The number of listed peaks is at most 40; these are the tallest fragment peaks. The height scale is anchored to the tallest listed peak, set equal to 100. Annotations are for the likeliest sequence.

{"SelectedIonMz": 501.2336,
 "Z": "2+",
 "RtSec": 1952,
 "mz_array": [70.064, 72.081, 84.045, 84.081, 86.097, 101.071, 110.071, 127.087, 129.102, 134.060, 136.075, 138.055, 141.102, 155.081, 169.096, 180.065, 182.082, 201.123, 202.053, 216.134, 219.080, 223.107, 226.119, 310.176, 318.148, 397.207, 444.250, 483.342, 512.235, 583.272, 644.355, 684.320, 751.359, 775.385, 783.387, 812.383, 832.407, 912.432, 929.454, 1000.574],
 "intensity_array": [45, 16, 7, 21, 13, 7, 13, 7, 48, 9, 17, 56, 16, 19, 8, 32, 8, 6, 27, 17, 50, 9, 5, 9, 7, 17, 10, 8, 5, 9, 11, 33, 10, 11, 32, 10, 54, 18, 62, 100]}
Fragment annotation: 182.08 [y1] | 310.18 [y2] | 397.21 [y3] | 512.24 [y4] | 583.27 [y5] | 684.32 [y6] | 783.39 [y7] | 219.08 [b2] | 318.15 [b3] | 155.08 [b2-CH4SO] | 72.08 [imm(V)] | 84.08 [imm(K-NH3)] | 136.08 [imm(Y)]
Match: AM[+15.9949]VTADSKY
Assignment confidence: very strong, 99%
Other contenders: none
Molecular formula: C42H68N10O16S
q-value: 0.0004
From protein: Peptidyl-prolyl cis-trans isomerase FKBP8 (FKBP8, Q14318)
Residues: 169-177
Precursor neutral mass: 1000.453 Da
Residues the ladder does not order: A1-M2

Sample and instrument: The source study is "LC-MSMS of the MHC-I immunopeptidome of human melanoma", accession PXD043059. The sample originates from Homo sapiens. The sample: extract: MHC class I immunoprecipitated peptides. Protease treatment was omitted before the peptides were measured. Acquisition instrument: orbitrap.